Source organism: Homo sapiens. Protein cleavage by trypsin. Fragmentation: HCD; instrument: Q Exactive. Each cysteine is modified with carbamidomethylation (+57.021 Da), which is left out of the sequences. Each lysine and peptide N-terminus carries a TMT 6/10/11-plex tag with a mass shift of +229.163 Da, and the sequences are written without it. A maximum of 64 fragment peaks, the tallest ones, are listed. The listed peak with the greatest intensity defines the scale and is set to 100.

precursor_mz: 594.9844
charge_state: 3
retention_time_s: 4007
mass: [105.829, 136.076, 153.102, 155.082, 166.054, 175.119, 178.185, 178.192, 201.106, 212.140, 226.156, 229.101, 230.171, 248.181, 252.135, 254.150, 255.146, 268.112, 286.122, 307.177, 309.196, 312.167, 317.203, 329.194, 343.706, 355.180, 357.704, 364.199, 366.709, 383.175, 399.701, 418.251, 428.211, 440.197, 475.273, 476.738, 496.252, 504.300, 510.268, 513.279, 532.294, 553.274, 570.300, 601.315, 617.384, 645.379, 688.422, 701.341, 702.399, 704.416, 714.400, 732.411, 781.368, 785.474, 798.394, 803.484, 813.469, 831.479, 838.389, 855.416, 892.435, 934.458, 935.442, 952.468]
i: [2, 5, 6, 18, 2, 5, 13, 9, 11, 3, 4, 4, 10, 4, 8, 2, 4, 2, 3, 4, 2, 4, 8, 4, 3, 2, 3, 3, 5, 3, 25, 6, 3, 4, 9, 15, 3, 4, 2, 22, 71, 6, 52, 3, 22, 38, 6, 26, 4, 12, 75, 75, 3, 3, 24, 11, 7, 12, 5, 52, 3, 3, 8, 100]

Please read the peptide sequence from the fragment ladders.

The precursor has m/z 594.9844 and charge 3+, which gives a neutral mass of 1781.931 Da.

Take water plus a proton (19.018) as the start and read the y series from the C-terminus:
y1 175.119: +156.101 = R
y3 329.194: +154.075 = tentatively G + P, order unknown
y5 513.279: +184.085 = tentatively P + S, order unknown
y6 570.300: +57.021 = G
y7 701.341: +131.041 = M
y8 798.394: +97.053 = P
y9 855.416: +57.022 = G
y10 952.468: +97.052 = P
From: last y ion; to: whole peptide (MH+); difference: 830.47 = a gap, left open

In the b series, reading runs from the N-terminus and begins at a proton (1.007):
b1 317.203: +316.196 = S with the terminal +229.16
b2 418.251: +101.048 = T
b3 475.273: +57.022 = G
b4 532.294: +57.021 = G
b5 645.379: +113.085 = L/I
b6 732.411: +87.032 = S
b7 831.479: +99.068 = V

The steps fix STGGLSVPGPMG<184.085><154.075>R, where a mass stands for residues that they leave open. L stands for leucine or isoleucine, which have the same mass.

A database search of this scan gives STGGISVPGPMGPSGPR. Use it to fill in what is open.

Gap 184.085 -> PS (184.085)
Gap 154.075 -> GP (154.074)
Its calculated mass is 1781.930 Da, and the precursor gives 1781.931.

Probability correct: 99%
Annotation: internal-PG 155.082, y1 175.119, internal-PM-CO 201.106, internal-PM 229.101, cleaved tag 230.171, internal-PGP 252.135, internal-VPG 254.150, y2-NH3 255.146, internal-GPM 286.122, y3-NH3 312.167, b1 317.203, y3 329.194, internal-PGPM 383.175, y8(2+) 399.701, b2 418.251, y9(2+) 428.211, internal-PGPMG 440.197, b3 475.273, y10(2+) 476.738, y5-NH3 496.252, a4 504.300, y5 513.279, b4 532.294, y6-NH3 553.274, y6 570.300, a5 617.384, b5 645.379, y7 701.341, a6 704.416, b6-H2O 714.400, b6 732.411, y8-NH3 781.368, y8 798.394, a7 803.484, b7-H2O 813.469, b7 831.479, y9-NH3 838.389, y9 855.416, y10-H2O 934.458, y10-NH3 935.442, y10 952.468